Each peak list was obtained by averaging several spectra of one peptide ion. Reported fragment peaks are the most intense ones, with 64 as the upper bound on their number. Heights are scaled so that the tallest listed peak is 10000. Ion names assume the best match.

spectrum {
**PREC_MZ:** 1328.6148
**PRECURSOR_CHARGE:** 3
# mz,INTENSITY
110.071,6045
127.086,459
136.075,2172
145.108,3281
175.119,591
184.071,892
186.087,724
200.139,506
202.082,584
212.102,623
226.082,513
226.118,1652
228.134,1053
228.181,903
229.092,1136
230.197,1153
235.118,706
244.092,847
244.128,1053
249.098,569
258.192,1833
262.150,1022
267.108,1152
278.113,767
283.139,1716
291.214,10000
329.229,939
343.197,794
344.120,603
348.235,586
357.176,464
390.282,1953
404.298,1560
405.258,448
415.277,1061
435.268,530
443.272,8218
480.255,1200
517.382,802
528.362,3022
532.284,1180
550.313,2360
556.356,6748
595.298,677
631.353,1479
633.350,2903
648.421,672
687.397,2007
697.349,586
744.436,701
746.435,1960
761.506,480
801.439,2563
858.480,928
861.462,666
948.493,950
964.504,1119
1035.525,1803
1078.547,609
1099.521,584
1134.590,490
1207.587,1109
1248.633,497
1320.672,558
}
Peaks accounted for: 291.214 is y(1), 390.282 is y(2), 550.313 is y(3), 697.349 is y(4), 1099.521 is y(8), 258.192 is b(1), 329.229 is b(2), 443.272 is b(3), 556.356 is b(4), 687.397 is b(5), 801.439 is b(6), 964.504 is b(7), 1078.547 is b(8), 1207.587 is b(9), 1320.672 is b(10), 633.350 is y(4)-CH4SO, 746.435 is y(5)-CH4SO, 861.462 is y(6)-CH4SO, 948.493 is y(7)-CH4SO, 1035.525 is y(8)-CH4SO, 1134.590 is y(9)-CH4SO, 1248.633 is y(10)-CH4SO, 230.197 is a(1), 415.277 is a(3), 528.362 is a(4), 186.087 is internal-AN, 200.139 is internal-NL-CO, 226.082 is internal-NE-H2O, 228.134 is internal-NL, 229.092 is internal-NN, 244.092 is internal-NE, 249.098 is internal-EH-H2O, 267.108 is internal-EH, 278.113 is internal-NY, 344.120 is internal-NND, 357.176 is internal-NEL, 110.071 is Imm-H, 136.075 is Imm-Y, 145.108 is intact tag
ID: (+144.10)-LANLMNYNELINNDDEHEQEQNVSSDIM(+15.99)C(+57.02)VK(+144.10)
Probability correct: 99%
Mods: an iTRAQ 4-plex tag on the N-terminus, oxidation on M28, carbamidomethylation on C29 and an iTRAQ 4-plex tag on K31
Order taken from the database: I11-V23, S24-I27

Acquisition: Origin (species): Plasmodium falciparum. These are HCD spectra.